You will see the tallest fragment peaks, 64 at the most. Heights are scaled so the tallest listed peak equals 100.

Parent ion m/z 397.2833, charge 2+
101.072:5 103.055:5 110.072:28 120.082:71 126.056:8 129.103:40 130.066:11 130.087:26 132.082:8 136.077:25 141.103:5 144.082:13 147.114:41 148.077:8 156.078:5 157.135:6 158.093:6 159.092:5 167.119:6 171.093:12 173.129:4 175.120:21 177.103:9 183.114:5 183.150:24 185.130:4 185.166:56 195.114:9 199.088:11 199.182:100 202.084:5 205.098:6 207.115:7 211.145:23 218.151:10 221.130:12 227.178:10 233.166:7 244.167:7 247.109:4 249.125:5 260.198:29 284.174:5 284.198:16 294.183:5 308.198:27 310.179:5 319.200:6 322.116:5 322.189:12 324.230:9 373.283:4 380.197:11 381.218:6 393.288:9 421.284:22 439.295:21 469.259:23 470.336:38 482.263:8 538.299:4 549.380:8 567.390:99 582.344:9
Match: IIPPILK (confidence 0.99)
PTMs: none
Explained intensity: 45%
Cleavages seen: 5 of 6
Protein match: Gcn1p (GCN1, A0A1D8PIR2)
Observed mass: 792.552 Da
Order not shown by the fragments: none
Annotated peaks:
199.182	a2
567.390	y5
147.114	y1
129.103	y1-H2O
470.336	y4
260.198	y2
308.198	IPP internal
130.087	y1-NH3
421.284	b4
284.198	y5²⁺
227.178	b2
324.230	b3
393.288	a4
373.283	y3

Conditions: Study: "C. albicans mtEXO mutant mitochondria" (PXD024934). The sample is from Candida albicans. The digestion used trypsin. The peptide ions were fragmented by HCD; the mass spectrometer was LTQ Orbitrap Elite.